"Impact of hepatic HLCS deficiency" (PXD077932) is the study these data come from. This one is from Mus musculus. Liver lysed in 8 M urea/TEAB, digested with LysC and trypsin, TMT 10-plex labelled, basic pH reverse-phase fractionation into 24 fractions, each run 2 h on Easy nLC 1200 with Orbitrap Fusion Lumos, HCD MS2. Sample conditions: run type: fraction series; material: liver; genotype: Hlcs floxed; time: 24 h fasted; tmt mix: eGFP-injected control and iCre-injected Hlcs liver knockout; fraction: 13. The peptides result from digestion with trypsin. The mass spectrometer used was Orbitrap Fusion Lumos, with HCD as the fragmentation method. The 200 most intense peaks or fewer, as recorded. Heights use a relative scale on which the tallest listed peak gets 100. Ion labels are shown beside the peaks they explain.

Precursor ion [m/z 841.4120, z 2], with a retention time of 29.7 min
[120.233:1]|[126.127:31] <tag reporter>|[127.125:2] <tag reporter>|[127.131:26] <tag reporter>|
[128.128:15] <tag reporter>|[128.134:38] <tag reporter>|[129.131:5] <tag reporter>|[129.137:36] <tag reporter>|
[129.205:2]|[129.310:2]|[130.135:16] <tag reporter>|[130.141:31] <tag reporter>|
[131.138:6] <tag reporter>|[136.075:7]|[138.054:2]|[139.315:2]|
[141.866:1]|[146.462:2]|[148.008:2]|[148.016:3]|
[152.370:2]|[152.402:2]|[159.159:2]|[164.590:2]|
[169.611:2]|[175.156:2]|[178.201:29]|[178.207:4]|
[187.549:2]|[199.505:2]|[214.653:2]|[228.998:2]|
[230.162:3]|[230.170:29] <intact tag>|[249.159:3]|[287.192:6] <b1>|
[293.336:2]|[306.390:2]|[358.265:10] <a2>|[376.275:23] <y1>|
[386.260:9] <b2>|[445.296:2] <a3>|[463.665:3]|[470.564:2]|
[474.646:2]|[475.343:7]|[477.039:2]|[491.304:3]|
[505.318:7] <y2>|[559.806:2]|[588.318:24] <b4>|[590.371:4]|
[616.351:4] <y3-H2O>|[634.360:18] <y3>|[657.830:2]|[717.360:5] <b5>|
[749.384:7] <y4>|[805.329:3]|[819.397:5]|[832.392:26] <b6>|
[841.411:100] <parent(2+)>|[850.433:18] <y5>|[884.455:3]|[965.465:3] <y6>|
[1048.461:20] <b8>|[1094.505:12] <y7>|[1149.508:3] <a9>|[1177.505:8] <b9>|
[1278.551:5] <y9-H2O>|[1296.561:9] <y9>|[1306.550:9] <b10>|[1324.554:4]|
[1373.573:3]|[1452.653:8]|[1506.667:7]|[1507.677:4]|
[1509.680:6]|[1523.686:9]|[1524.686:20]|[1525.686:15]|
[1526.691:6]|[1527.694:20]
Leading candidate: (+229.16)-GVSDEDTDEEK(+229.16), 99%
Monoisotopic mass: 1680.8096 Da
Mass error: -0.1 ppm
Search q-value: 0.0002
Source protein: Rab GTPase-activating protein 1 (Rabgap1, A2AWA9)
Position in protein: 985-995
Organism: Mus musculus
Neutral mass: 1680.809 Da
Residues the ladder does not order: S3-D4